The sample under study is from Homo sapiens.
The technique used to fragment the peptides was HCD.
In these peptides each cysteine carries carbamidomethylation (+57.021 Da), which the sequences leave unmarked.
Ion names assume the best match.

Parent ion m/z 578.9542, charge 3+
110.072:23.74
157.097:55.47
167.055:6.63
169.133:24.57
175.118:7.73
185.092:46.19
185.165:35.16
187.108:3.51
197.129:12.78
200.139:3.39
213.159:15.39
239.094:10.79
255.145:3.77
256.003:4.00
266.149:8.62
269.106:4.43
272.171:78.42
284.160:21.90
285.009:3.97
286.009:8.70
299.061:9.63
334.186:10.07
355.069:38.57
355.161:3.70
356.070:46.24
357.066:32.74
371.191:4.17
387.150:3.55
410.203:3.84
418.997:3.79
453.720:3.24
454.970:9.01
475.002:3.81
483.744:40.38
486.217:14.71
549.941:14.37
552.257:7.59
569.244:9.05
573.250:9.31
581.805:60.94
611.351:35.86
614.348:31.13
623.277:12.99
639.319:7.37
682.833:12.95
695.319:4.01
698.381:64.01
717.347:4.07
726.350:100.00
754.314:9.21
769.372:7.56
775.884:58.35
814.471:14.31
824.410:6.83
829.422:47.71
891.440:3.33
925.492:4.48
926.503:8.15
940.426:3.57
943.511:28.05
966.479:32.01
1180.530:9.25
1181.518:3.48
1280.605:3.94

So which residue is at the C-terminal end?
Arginine, symbol R.

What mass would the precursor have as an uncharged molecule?
1733.841 Da [(m/z − 1.00728) × 3].

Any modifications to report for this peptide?
No, there is none to report.

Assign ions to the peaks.
ion	m/z
y1+	175.12
y2+	272.17
y5+	611.35
y6+	698.38
y7+	829.42
y8+	966.48
y8++	483.74
y10++	581.81
y11++	639.32
y12++	682.83
y13++	726.35
y14++	775.88
y15++	824.41
y15+++	549.94
b2+	185.09
b3+	284.16
b4+	371.19
b6+	573.25
b8+	769.37
b9++	453.72
y2-NH3+	255.15
y13-H2O++	717.35
b3-H2O+	266.15
a2+	157.10
int PV-CO	169.13
int VS	187.11
int PV	197.13
int HM	269.11
int PVH	334.19
int SSDP	387.15
int PVSSD	486.22
int PVHMS	552.26
immonium H	110.07

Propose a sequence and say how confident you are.
SPVSSDPVHMSPLEPR - almost certain, 99%